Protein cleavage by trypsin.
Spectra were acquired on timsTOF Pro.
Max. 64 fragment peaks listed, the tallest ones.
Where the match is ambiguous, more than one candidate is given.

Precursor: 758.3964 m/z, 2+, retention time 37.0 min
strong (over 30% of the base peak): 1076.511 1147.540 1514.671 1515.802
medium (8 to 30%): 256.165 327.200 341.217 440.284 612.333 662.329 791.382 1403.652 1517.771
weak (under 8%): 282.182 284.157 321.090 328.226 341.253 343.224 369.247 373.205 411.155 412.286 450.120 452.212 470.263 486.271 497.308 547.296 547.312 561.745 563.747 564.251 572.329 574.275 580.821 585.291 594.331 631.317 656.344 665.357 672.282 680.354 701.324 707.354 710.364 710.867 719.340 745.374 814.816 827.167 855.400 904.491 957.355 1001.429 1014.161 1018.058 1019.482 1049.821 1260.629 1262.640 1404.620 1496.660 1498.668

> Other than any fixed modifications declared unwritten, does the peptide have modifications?
Yes, specifically deamidation on Q9.

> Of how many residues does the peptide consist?
15 residues.

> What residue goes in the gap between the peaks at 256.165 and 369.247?
It works out to 113.082, which fits leucine or isoleucine (L/I) (residue mass 113.084).

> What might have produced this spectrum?
1. VGVIAGDLQ(+0.98)DAESLK, probability 0.99

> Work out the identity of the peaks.
b3 256.165; internal GVIA 341.217; a4 341.253; b4 369.247; b5 440.284; b6 497.308; y5 547.312; y11(2+) 574.275; b7-H2O 594.331; b7 612.333; y6 662.329; y13(2+) 680.354; y7 791.382; y9 1019.482; y10 1076.511; y11 1147.540; y12 1260.629

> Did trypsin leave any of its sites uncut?
Missed cleavages: none.